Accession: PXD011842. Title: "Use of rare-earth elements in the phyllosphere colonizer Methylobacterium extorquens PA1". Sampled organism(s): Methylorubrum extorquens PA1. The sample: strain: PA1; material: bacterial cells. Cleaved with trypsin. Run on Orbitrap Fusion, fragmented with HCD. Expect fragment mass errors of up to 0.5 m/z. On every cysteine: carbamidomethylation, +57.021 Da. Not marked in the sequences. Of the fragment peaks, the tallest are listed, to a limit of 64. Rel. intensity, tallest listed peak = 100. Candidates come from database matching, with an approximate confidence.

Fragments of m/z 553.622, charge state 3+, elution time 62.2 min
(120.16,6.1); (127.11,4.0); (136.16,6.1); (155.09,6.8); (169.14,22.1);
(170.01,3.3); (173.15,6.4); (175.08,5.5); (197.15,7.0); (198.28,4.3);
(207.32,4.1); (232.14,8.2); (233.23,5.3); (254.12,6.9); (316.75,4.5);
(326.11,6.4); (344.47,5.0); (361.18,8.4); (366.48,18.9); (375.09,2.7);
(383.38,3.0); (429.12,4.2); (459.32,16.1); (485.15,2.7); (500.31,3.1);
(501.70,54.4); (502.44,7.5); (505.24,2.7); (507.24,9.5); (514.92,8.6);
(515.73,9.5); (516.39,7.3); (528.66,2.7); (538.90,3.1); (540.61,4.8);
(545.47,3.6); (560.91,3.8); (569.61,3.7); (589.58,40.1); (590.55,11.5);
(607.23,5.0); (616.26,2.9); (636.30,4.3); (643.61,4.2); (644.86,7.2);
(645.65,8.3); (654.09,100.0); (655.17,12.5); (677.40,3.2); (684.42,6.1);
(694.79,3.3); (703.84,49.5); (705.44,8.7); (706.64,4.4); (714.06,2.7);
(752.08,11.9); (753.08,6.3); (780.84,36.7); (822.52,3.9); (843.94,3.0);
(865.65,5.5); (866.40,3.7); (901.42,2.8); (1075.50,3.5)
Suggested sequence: VGPVEFLGEVRDEGR (prob. 99%)
Chemical formula: C72H115N21O24
Bond coverage: 11 of 14
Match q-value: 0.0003
Protein match: Protein translocase subunit SecE (secE, A0A2N9ALB9)
Protein's organism: Methylorubrum extorquens
Neutral mass: 1657.844 Da
Order not fixed by the main ion series: G8-E9, V10-D12
Fragment ions: {"654.09": "y_11++", "501.70": "y_13+++", "703.84": "y_12++", "589.58": "y_10++", "780.84": "y_14++", "366.48": "y_6++", "459.32": "y_8++", "752.08": "y_13++", "507.24": "y_9-NH3++ or y_9-H2O++", "515.73": "y_9++", "705.44": "b_13-H2O++", "361.18": "y_3", "645.65": "y_11-NH3++", "232.14": "y_2", "254.12": "b_3", "120.16": "Imm-F", "175.08": "y_1"}